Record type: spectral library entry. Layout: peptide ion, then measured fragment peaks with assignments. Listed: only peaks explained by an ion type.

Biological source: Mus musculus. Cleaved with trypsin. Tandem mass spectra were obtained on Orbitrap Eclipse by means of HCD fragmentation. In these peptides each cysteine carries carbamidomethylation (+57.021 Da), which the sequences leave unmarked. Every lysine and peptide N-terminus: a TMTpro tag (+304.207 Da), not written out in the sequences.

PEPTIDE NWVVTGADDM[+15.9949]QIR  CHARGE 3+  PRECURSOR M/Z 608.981
159.077 6 int(TG)
159.092 9 immonium W
175.119 11 y1
201.123 4 int(VT)
244.093 2 int(GAD)
288.203 3 y2
305.215 6 intact tag
399.236 3 y3-NH3
416.261 4 y3
419.258 45 b1
499.299 17 y4-CH4SO
563.298 5 y4
577.342 23 a2
605.337 100 b2
614.325 12 y5-CH4SO
676.409 9 a3
678.324 6 y5
704.405 53 b3
729.353 13 y6-CH4SO
793.351 14 y6
800.390 9 y7-CH4SO
803.474 11 b4
857.411 33 y8-CH4SO
864.388 6 y7
921.410 21 y8
958.459 35 y9-CH4SO
1004.448 3 y9-H2O
1022.457 24 y9
1057.526 25 y10-CH4SO
1121.526 8 y10
Posterior probability: 0.99

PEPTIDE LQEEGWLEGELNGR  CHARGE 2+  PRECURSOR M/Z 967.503
158.092 7 y1-NH3
159.092 12 immonium W
175.119 15 y1
187.071 3 int(EG)
215.114 3 y2-NH3
228.134 3 int(LN)
232.140 9 y2
243.134 5 int(LE)
244.108 5 int(GW)
300.155 5 int(LEG)
305.215 27 intact tag
316.114 6 int(EEG)
329.157 13 y3-NH3
346.184 11 y3
390.304 35 a1
418.299 62 b1
442.241 6 y4-NH3
444.173 4 int(QEEG)
459.268 39 y4
518.363 5 a2
546.357 26 b2
588.311 5 y5
628.306 9 y6-NH3
645.332 90 y6
647.406 10 a3
675.400 28 b3
756.364 3 y7-H2O
757.348 3 y7-NH3
774.375 25 y7
776.449 5 a4
804.443 27 b4
861.464 34 b5
870.433 3 y8-NH3
887.459 24 y8
958.496 14 precursor-H2O 2+
1019.549 19 a6
1047.544 34 b6
1056.513 4 y9-NH3
1073.538 16 y9
1113.531 5 y10-NH3
1130.560 100 y10
1132.633 4 a7
1160.628 19 b7
1241.593 11 y11-H2O
1259.602 55 y11
1289.672 16 b8
1346.692 5 b9
1370.635 9 y12-H2O
1388.646 39 y12
1447.740 4 a10
1475.737 16 b10
1498.693 18 y13-H2O
1499.678 28 y13-NH3
1516.704 60 y13
Posterior probability: 0.99

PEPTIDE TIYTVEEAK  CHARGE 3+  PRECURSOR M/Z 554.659
136.076 23 immonium Y
173.129 7 int(TV-CO)
201.123 9 int(TV)
226.164 4 y1 2+
229.118 10 int(VE)
231.098 5 int(EE-CO)
241.082 9 int(EE-H2O)
247.108 10 int(YT-H2O)
259.093 9 int(EE)
261.682 7 y2 2+
265.118 2 int(YT)
305.215 11 intact tag
317.199 2 y3-H2O 2+
330.166 2 int(TVE)
358.161 2 int(VEE)
378.267 2 a1
406.262 31 b1
451.320 100 y1
491.352 5 a2
501.336 7 b2-H2O
519.346 76 b2
522.357 84 y2
633.389 11 y3-H2O
651.400 48 y3
654.415 9 a3
682.409 73 b3
755.463 7 a4
762.432 14 y4-H2O
765.446 96 b4-H2O
780.442 44 y4
783.457 95 b4
854.530 4 a5
864.515 13 b5-H2O
879.510 5 y5
882.526 19 b5
1011.568 14 b6
1140.609 2 b7
Posterior probability: 0.99